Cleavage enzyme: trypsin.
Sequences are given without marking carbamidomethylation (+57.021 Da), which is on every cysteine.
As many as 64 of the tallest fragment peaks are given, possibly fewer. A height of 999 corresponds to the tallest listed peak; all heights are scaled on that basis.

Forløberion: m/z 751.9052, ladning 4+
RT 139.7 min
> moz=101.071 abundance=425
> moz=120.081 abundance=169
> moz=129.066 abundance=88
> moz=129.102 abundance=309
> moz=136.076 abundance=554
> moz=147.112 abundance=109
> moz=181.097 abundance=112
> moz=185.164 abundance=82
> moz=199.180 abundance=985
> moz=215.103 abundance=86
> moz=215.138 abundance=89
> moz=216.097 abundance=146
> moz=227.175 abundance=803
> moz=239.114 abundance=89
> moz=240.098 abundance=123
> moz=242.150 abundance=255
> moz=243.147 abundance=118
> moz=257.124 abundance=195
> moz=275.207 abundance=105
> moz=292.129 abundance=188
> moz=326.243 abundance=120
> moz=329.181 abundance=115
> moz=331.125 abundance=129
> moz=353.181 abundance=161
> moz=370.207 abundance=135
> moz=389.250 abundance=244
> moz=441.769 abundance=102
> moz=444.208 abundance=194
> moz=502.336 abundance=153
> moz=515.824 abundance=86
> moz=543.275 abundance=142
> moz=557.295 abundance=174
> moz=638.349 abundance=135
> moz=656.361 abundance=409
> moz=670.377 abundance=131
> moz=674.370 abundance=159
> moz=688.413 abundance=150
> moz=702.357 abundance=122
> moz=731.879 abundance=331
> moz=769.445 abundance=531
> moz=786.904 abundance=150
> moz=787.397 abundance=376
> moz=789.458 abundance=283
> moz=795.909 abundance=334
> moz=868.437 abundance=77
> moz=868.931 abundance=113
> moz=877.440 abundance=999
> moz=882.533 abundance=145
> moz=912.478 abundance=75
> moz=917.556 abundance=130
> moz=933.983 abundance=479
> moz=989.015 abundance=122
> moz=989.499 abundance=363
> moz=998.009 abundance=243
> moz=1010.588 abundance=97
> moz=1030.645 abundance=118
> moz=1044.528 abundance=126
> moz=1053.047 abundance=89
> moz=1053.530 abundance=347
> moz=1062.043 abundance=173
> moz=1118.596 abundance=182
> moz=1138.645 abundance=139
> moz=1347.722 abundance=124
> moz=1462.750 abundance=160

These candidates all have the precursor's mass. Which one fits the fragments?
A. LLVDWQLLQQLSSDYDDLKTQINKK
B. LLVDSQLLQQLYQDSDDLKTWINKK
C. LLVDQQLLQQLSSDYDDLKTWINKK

Answer: B

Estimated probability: 99%
Explained peaks:
imm. Q 101.07
y_1-H2O 129.10
imm. Y 136.08
y_1 147.11
a_2 199.18
int(VD) 215.10
int(SQ) 216.10
b_2 227.18
int(QL) 242.15
int(NK) 243.15
int(QQ) 257.12
y_2 275.21
int(YQ) 292.13
b_3 326.24
int(SQL) 329.18
int(DSQ) 331.13
int(LQQ) 370.21
y_3 389.25
int(DSQL) 444.21
y_4 502.34
y_8^2 515.82
b_6-H2O 638.35
b_6 656.36
y_11^2 674.37
y_5 688.41
y_12^2 731.88
b_7 769.45
y_13-H2O^2 786.90
y_13-NH3^2 787.40
y_6 789.46
y_13^2 795.91
y_14-H2O^2 868.44
y_14-NH3^2 868.93
y_14^2 877.44
b_8 882.53
y_7 917.56
y_15^2 933.98
y_16-H2O^2 989.02
y_16-NH3^2 989.50
y_16^2 998.01
b_9 1010.59
y_8 1030.65
y_17-NH3^2 1053.53
y_17^2 1062.04
b_10 1138.65
y_11 1347.72
y_12 1462.75